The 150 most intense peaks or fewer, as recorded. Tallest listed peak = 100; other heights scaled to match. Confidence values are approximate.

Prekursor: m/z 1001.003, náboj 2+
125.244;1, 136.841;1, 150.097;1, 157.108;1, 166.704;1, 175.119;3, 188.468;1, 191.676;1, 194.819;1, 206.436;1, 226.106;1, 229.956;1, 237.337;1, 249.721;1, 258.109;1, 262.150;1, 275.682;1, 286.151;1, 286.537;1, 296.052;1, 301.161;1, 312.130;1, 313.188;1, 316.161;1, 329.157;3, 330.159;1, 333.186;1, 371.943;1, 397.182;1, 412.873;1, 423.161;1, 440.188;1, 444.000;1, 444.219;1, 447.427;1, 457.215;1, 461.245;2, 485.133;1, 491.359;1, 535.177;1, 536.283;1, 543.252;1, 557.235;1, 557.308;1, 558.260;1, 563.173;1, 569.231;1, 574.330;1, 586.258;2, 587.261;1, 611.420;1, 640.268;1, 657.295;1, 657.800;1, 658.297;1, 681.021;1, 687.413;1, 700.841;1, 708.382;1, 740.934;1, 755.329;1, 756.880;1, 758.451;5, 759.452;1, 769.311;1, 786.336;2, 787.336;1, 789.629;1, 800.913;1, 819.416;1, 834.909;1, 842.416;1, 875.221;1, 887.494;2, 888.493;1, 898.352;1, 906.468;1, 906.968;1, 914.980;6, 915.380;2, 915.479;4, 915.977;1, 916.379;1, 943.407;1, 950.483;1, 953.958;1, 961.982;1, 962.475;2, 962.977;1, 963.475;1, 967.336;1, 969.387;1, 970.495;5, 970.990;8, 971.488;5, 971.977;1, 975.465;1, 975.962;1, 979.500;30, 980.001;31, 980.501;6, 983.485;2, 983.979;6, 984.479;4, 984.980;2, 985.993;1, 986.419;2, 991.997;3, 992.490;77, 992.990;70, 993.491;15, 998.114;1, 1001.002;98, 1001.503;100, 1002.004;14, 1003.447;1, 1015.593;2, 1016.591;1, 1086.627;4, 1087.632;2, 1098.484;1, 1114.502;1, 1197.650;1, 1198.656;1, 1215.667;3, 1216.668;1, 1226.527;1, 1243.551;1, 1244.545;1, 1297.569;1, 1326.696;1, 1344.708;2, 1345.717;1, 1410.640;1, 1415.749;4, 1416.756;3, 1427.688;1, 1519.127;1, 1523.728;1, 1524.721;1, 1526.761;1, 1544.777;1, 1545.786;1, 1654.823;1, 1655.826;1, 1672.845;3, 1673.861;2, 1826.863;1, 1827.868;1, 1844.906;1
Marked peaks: 1001.50 [precursor²⁺ 13C], 1001.00 [precursor²⁺], 992.49 [precursor-NH3²⁺], 992.99 [precursor-NH3²⁺ 13C], 993.49 [precursor-NH3²⁺ 13C2], 1002.00 [precursor²⁺ 13C2], 914.98 [y16²⁺], 758.45 [y7], 1086.63 [y10], 915.48 [y16²⁺ 13C], 1415.75 [y13], 175.12 [y1], 329.16 [b2], 1215.67 [y11], 992.00 [precursor-H2O²⁺], 1416.76 [y13 13C], 1672.85 [y15], 586.26 [b4], 887.49 [y8], 1015.59 [y9], 915.38 [b7], 1087.63 [y10 13C], 461.25 [y4], 786.34 [b6], 986.42 [b8], 1673.86 [y15 13C], 1344.71 [y12], 574.33 [y5], 906.47 [y16-NH3²⁺], 1226.53 [b10-NH3], 569.23 [b4-NH3], 906.97 [y16-NH3²⁺ 13C], 333.19 [y3], 1216.67 [y11 13C], 1545.79 [y14 13C], 312.13 [b2-NH3], 1243.55 [b10], 759.45 [y7 13C], 1544.78 [y14], 1655.83 [y15-NH3], 915.98 [y16²⁺ 13C2], 898.35 [b7-NH3], 1016.59 [y9 13C], 1345.72 [y12 13C], 262.15 [y2], 687.41 [y6], 640.27 [b5-NH3], 657.80 [b11²⁺], 888.49 [y8 13C], 658.30 [b11²⁺ 13C], 916.38 [b7 13C], 769.31 [b6-NH3], 444.22 [y4-NH3], 657.30 [b5], 587.26 [b4 13C], 1114.50 [b9], 1197.65 [y11-H2O], 258.11 [internal QE], 301.16 [a2], 1654.82 [y15-H2O], 457.22 [b3], 316.16 [y3-NH3], 1244.55 [b10 13C], 1297.57 [b11-NH3], 1198.66 [y11-H2O 13C], 558.26 [a4], 1523.73 [b13-NH3], 969.39 [b8-NH3], 834.91 [b14²⁺], 708.38 [y13²⁺], 440.19 [b3-NH3], 1326.70 [y12-H2O], 1524.72 [b13-NH3 13C], 330.16 [b2 13C], 1410.64 [b12-NH3], 313.19 [internal LQA], 787.34 [b6 13C], 157.11 [y1-H2O], 557.31 [y5-NH3]
Ranked matches: {"[+43.0058]-ERQEAEEAKEALLQASR": "confident"}
Molecular formula: C81H137N27O32
Monoisotopic mass: 1999.9923 Da
Bonds covered: 16 of 16
Protein match: Moesin (MSN, P26038)
Location: 392-408
Neutral mass: 1999.991 Da

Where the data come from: Sample: Homo sapiens. Experimental condition: clinical group: histologically normal; time: adult; material: natural killer cells; extract: basic reversed-phase peptide fractionation; method: basic reversed-phase fractionation, LTQ Orbitrap Elite; fraction: 21. Protein cleavage by trypsin. Acquired with HCD fragmentation.